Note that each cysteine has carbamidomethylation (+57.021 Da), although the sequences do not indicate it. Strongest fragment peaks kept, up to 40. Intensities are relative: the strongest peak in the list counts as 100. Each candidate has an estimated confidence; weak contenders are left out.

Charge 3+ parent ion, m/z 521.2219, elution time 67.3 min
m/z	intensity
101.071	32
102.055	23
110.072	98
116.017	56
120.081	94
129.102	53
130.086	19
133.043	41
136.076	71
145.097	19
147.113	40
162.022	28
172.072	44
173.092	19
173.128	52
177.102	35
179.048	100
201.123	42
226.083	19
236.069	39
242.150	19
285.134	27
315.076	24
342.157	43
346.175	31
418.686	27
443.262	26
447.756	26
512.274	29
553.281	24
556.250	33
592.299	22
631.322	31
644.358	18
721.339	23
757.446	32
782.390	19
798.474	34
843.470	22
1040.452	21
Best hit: GFHIHEFGDATNGC
Confidence: confident, 99%
Other candidates: none
Precursor mass error: +1.5 ppm
Precursor neutral mass: 1560.644 Da
Matched peaks:
  179.048 y1
  110.072 imm(H)
  120.081 imm(F)
  342.157 b3
  133.043 imm(C(cam))
  236.069 y2
  177.102 a2
  556.250 b10^2
  102.055 imm(E)
  721.339 b6
  592.299 b5
  1040.452 b9

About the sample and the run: The proteins had been digested by trypsin. Note that fragmentation was by HCD.